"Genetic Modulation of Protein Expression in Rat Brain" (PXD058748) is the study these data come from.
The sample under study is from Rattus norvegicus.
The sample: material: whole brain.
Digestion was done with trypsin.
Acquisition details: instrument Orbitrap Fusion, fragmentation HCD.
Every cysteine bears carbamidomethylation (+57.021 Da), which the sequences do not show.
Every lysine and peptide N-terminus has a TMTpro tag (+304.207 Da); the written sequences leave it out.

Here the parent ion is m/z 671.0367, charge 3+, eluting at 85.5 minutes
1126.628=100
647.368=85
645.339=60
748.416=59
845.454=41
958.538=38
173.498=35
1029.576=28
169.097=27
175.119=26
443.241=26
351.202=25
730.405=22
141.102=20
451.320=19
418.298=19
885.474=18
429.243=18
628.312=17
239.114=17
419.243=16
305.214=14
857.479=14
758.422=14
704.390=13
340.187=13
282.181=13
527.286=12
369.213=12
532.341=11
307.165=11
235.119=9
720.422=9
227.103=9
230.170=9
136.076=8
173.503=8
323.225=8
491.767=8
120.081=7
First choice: LNDTHPALSIPELMR 99%
Modifications: only the fixed ones
Monoisotopic mass: 2010.0893 Da
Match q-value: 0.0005
Measured neutral mass: 2010.088 Da
Residues the ladder does not order: P11-E12, L13-M14
Fragment annotation:
  141.10 int(PA-CO)
  169.10 int(PA)
  175.12 y1
  227.10 int(PE)
  235.12 int(HP)
  239.11 int(TH)
  282.18 int(PAL)
  305.21 intact tag
  340.19 int(IPE)
  369.21 int(PALS)
  418.30 b1
  419.24 y3
  443.24 b5 2+
  491.77 b6 2+
  527.29 b7 2+
  532.34 b2
  628.31 y5-NH3
  645.34 y5
  647.37 b3
  720.42 a4
  730.41 b4-H2O
  748.42 b4
  758.42 y6
  845.45 y7
  857.48 a5
  885.47 b5
  958.54 y8
  1029.58 y9
  1126.63 y10